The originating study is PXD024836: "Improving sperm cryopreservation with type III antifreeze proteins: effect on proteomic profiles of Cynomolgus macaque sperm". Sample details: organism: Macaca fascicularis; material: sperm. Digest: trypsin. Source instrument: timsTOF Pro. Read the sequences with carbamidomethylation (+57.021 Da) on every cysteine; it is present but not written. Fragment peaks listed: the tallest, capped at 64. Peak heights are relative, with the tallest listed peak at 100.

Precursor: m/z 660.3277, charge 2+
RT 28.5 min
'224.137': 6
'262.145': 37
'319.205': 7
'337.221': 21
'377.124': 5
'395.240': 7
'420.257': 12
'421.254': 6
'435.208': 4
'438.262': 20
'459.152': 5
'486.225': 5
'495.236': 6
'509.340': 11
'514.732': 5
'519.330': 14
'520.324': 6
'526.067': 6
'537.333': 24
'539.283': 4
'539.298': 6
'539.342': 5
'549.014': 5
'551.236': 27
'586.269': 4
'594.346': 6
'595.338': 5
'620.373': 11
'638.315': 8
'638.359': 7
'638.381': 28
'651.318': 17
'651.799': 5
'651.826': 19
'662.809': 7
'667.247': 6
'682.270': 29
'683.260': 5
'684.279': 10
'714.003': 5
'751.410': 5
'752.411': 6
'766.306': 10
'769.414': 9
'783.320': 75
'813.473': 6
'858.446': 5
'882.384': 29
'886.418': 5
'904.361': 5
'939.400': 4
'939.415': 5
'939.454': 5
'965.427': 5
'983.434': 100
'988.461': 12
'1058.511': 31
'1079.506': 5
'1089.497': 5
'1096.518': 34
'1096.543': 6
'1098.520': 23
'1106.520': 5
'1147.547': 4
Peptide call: unknown
Observed mass: 1318.641 Da